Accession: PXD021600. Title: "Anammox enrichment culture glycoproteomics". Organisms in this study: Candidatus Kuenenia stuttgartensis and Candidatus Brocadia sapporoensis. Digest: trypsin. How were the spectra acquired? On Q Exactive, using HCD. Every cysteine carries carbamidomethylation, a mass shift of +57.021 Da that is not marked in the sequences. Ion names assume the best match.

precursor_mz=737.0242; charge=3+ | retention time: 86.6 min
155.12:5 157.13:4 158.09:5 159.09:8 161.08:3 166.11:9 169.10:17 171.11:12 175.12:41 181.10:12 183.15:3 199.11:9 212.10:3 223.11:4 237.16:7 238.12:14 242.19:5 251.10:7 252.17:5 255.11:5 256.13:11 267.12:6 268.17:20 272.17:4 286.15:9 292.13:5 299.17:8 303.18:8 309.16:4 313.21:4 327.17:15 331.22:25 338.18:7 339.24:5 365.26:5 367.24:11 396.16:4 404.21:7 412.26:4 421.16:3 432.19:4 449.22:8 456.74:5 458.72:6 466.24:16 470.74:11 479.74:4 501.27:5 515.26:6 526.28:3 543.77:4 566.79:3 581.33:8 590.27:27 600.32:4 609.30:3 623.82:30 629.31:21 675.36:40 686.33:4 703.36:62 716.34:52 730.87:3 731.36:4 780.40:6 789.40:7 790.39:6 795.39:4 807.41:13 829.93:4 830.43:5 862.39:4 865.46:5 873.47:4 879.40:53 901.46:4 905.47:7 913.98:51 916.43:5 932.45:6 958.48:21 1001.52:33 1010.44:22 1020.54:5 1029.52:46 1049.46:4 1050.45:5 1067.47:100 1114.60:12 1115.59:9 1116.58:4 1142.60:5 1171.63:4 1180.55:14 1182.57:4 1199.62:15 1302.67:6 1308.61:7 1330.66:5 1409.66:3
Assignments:
175.12	y1
303.18	y2
466.24	y3
629.31	y4
716.34	y5
879.40	y6
1010.44	y7
1067.47	y8
1180.55	y9
1308.61	y11
1409.66	y12
590.27	b5
703.36	b6
901.46	b8
958.48	b9
479.74	b9^2
1029.52	b10
515.26	b10^2
1142.60	b11
1199.62	b12
600.32	b12^2
1330.66	b13
158.09	y1-NH3
286.15	y2-NH3
449.22	y3-NH3
1049.46	y8-H2O
1050.45	y8-NH3
255.11	b2-NH3
686.33	b6-NH3
470.74	b9-H2O^2
675.36	a6
1001.52	a10
1114.60	a11
1171.63	a12
1302.67	a13
171.11	internal IG
181.10	internal PT-H2O
199.11	internal PT
223.11	internal YS-CO
238.12	internal PTG-H2O
251.10	internal YS
256.13	internal PTG
292.13	internal YQ
299.17	internal GAIG
327.17	internal PTGA
Sequences that fit:
* DRFGNIPTGAIGMYSYYQR [secure]
Molecular formula: C99H145N27O29S
Monoisotopic mass: 2208.0422 Da
Error: +3.9 ppm
Organism: Kuenenia stuttgartiensis